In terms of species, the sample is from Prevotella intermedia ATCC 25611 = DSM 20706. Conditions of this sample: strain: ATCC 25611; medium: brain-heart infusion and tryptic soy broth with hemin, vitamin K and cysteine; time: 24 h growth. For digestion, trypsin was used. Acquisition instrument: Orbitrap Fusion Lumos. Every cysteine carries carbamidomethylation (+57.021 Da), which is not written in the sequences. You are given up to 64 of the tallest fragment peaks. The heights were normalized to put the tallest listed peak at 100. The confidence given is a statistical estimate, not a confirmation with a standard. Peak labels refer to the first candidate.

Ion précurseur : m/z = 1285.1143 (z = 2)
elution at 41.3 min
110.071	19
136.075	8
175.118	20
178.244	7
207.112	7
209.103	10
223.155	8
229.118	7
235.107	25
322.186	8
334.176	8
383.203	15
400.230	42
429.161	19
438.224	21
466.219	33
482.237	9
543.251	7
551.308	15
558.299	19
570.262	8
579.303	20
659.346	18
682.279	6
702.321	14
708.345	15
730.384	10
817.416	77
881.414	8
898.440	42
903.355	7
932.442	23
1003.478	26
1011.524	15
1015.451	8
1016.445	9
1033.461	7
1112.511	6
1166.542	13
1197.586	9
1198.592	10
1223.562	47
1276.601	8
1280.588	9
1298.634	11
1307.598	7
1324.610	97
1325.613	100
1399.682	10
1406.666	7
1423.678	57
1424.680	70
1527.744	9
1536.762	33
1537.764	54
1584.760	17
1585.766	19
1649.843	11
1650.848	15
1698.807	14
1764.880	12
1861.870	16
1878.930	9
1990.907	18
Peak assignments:
175.118,y1
482.237,y4
702.321,y6
898.440,y8
1011.524,y9
1197.586,y11
1298.634,y12
1399.682,y13
1527.744,y15
1584.760,y16
1698.807,y17
1861.870,y18
1990.907,y19
466.219,b4
579.303,b5
708.345,b6
881.414,y8-NH3
1112.511,y21-NH3^2
438.224,a4
551.308,a5
1276.601,prec-NH3^2
322.186,int AHI
543.251,int HIEY
110.071,imm H
136.075,imm Y
1198.592,y11 iso1
1585.766,y16 iso1
First choice: WAAHIEYNGGATTGELPVGYYGSR, 0.99
Modified residues: none | Molecular formula: C116H165N31O36 | Error: +4.2 ppm | Intensity explained: 31% | Bond coverage: 14 of 23 | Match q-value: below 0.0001 | Neutral mass: 2568.214 Da
Further peaks fit a co-eluting peptide: YAVENNNNLLVTGYADSATGTPQR (2+), giving b2 235.107, b3 334.176, y3 400.230, y5 558.299, y6 659.346, y7 730.384, y8 817.416, y9 932.442, y10 1003.478, y11 1166.542, y12 1223.562, y13 1324.610, y14 1423.678, y15 1536.762, y16 1649.843